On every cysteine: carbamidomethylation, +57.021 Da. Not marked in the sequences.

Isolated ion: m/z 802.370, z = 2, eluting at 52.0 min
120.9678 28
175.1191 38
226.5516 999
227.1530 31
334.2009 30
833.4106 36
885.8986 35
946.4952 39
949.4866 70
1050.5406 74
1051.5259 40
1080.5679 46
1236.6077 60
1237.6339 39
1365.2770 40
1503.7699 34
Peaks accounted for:
- 175.1191: y1 +R
- 949.4866: y8
- 1050.5406: y9 +T
- 1236.6077: y10 +W
First choice: YGM(ox)WTGNQQFTVR (90%)
Calculated mass: 1602.7249 Da
Share of listed intensity explained: 15%
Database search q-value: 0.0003
Order not fixed by the main ion series: Y1-M3, G6-V12

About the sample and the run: The material is from Fomitopsis pinicola. Digestion: trypsin. The measurements were made on Orbitrap Exploris 480.